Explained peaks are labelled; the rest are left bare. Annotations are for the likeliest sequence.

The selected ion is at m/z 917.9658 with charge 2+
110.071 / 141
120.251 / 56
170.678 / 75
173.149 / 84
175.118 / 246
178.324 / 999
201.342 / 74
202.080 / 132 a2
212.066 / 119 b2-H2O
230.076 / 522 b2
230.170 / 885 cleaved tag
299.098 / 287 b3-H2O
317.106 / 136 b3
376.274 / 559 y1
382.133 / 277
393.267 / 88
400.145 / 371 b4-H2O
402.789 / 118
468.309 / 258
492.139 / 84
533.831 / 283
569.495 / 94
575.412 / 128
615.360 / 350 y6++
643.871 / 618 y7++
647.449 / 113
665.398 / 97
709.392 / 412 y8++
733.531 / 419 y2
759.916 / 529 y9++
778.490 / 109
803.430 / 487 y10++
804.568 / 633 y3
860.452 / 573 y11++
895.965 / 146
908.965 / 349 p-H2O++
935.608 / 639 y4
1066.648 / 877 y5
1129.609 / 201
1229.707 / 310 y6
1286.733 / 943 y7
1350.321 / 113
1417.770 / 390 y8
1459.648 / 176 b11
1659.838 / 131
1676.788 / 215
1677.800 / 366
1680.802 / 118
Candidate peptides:
* DNSTMGYMMAK(+229.16)K(+229.16), 99%
Mods: a TMT 6/10/11-plex tag on K11 and a TMT 6/10/11-plex tag on K12
Formula: C72[13C]8H133N17[15N]2O23S3
Theoretical neutral mass: 1833.9193 Da
Measured neutral mass: 1833.917 Da
Residues whose order the peaks leave open: none

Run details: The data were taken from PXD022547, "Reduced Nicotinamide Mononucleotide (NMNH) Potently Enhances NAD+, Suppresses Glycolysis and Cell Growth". Biological source: Homo sapiens. The sample: material: cultured cells. Digestion: trypsin. Note that the data were acquired on Orbitrap Fusion Lumos with HCD fragmentation.